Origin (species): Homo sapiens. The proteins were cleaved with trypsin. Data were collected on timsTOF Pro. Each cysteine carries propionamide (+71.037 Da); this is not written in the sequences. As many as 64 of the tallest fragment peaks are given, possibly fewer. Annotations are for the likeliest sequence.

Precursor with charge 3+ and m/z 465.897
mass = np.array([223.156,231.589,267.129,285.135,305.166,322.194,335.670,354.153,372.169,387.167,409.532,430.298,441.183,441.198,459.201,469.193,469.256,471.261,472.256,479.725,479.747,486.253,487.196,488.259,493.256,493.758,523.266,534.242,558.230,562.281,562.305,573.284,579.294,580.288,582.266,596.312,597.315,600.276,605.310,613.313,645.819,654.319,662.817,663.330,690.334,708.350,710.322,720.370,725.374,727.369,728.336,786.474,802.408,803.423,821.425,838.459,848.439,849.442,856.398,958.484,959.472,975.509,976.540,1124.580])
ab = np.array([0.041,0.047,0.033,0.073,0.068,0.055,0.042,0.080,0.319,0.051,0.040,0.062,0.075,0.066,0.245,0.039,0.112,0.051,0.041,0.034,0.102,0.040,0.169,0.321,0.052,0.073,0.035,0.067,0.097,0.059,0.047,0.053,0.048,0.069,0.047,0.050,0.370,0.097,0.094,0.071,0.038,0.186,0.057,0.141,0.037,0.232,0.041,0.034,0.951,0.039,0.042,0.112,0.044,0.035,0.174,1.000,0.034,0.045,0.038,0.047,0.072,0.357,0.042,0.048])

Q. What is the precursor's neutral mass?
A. Evaluating 3 × (m/z − 1.00728) gives 1394.669 Da.

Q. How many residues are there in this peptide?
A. A total of 11 residues.

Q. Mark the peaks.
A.
  469.256 y_3 +FFR
  597.315 y_4 +Q
  725.374 y_5 +Q
  838.459 y_6 +L
  975.509 y_7 +H
  488.259 y_7^2
  605.310 y_9^2 +SF
  662.817 y_10^2 +D
  558.230 b_5
  305.166 y_2-NH3
  580.288 y_4-NH3
  708.350 y_5-NH3
  821.425 y_6-NH3
  958.484 y_7-NH3
  479.747 y_7-NH3^2
  596.312 y_9-H2O^2
  654.319 y_10-NH3^2
  285.135 int FH
  354.153 int SFH-H2O
  372.169 int SFH
  487.196 int DSFH

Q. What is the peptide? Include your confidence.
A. ADSFHLQQFFR
Match confidence: 99%
Runners-up: none in contention